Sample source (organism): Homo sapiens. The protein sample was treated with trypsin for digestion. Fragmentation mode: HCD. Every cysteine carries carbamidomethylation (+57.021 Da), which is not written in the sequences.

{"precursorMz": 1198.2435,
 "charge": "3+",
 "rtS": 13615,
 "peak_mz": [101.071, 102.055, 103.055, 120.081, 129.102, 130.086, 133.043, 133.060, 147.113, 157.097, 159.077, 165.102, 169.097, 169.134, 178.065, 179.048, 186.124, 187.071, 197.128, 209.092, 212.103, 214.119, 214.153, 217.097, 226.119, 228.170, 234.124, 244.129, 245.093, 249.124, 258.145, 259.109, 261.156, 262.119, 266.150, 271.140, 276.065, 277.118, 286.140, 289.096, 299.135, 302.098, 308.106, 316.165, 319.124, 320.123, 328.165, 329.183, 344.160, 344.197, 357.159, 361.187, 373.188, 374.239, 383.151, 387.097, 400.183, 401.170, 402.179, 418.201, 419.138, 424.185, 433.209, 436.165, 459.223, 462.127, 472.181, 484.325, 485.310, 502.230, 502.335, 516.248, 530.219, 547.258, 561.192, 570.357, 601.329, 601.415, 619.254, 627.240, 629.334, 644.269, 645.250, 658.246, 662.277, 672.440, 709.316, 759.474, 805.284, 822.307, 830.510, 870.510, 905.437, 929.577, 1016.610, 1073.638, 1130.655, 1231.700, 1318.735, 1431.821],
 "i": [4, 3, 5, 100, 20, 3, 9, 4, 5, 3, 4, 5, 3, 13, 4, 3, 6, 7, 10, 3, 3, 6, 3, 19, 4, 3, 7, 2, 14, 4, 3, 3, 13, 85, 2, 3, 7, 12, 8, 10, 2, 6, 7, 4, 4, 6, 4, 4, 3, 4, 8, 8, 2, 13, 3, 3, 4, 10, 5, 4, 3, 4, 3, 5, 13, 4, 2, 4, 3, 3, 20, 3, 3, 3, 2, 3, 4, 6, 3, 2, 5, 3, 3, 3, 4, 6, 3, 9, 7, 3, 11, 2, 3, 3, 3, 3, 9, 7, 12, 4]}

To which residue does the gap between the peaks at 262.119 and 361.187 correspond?
The gap is 99.068, which matches valine (V), residue mass 99.068.

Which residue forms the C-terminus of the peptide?
K (lysine).

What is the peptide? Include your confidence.
FNVGEDCPVFDGLFEFCQLSTGGSVASAVKLNK (near certain)

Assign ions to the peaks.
{"120.081": "immonium F", "262.119": "b2", "129.102": "y1-H2O", "502.335": "y4", "245.093": "b2-NH3", "374.239": "y3", "169.134": "int(PV-CO)", "459.223": "int(PVFD)", "261.156": "y2", "1318.735": "y14", "277.118": "int(FE)", "830.510": "y8", "197.128": "int(PV)", "289.096": "int(CQ)", "759.474": "y7", "1130.655": "y12", "133.043": "immonium C(cam)", "286.140": "int(VGE)", "357.159": "int(CPV)", "361.187": "b3", "187.071": "int(GE)", "234.124": "a2", "1231.700": "y13", "308.106": "int(FC)", "276.065": "int(DC)", "805.284": "b7-NH3", "186.124": "int(NV-CO)", "214.119": "int(NV)", "302.098": "int(GED)", "672.440": "y6", "320.123": "int(FDG)", "402.179": "int(CQL)", "147.113": "y1", "436.165": "int(FCQ)", "629.334": "int(PVFDGL)", "329.183": "int(QLS)", "344.197": "int(PVF)", "101.071": "immonium Q", "1431.821": "y15", "400.183": "int(NVGE)", "484.325": "y4-H2O", "462.127": "int(GEDC)", "662.277": "b6", "424.185": "int(FEF)", "159.077": "int(TG)", "249.124": "int(FE-CO)", "433.209": "int(FDGL)", "516.248": "int(PVFDG)", "530.219": "b5-NH3", "258.145": "int(SVA)", "157.097": "int(VG)", "822.307": "b7", "645.250": "b6-NH3", "485.310": "y4-NH3", "929.577": "y9", "102.055": "immonium E", "228.170": "int(VK)", "1073.638": "y11", "271.140": "int(NVG)", "344.160": "b3-NH3", "644.269": "b6-H2O", "259.109": "int(FE-H2O)", "130.086": "y1-NH3", "1016.610": "y10", "244.129": "y2-NH3"}

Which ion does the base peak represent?
m/z 120.081 is labelled immonium F, which refers to the immonium ion of phenylalanine.

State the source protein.
Histone deacetylase 1 (HDAC1, Q13547), residues 94 to 126.

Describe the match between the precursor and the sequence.
The calculated value is m/z 1198.2411, and the resulting error is +2.0 ppm.

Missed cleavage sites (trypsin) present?
1 found, after K30.